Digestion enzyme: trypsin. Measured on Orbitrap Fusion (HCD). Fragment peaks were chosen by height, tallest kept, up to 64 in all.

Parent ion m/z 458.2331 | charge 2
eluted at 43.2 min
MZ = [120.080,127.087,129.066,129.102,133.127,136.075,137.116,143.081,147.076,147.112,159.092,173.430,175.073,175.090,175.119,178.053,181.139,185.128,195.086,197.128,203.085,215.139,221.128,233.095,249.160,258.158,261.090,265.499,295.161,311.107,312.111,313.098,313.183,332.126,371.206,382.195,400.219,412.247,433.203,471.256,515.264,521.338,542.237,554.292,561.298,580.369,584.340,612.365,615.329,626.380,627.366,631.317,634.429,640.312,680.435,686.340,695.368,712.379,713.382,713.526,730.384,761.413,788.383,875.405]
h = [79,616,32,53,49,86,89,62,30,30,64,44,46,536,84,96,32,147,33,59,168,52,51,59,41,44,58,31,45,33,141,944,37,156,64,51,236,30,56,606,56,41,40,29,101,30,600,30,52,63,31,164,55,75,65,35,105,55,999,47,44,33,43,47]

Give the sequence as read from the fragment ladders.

The 2+ precursor at m/z 458.2331 corresponds to a neutral mass of 914.452 Da.

y ions read from the C-terminal end; the starting point is water plus a proton (19.018):
y1 185.128: +166.110 = R(+10.01)
y2 313.183: +128.055 = Q
y3 400.219: +87.036 = S
y4 471.256: +71.037 = A
y5 584.340: +113.084 = L/I
y6 713.382: +129.042 = E
Spacing between the final y ion and MH+: 202.08 = a gap that may be A + M, or D + S, or T + T (this step gives no order)

b ladder from the N-terminus, baseline proton = 1.007:
b2 203.085: +202.078 = a gap that may be A + M, or D + S, or T + T (this step gives no order)
b3 332.126: +129.041 = E

The steps fix (202.078 Da)ELASQR[+10.0083], where a mass stands for residues that they leave open. Any L could be I.

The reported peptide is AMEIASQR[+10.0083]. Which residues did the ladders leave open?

Gap 202.078 -> AM (202.078)
Whole peptide: calculated 914.452 Da, measured 914.452.

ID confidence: very high, 99%
Ion assignments:
y6: 713.382
y4: 471.256
y5: 584.340
a2: 175.090
y3: 400.219
b2: 203.085
b3: 332.126
y1: 185.128
y6-H2O: 695.368
ME-CO internal: 233.095
ME internal: 261.090
y2: 313.183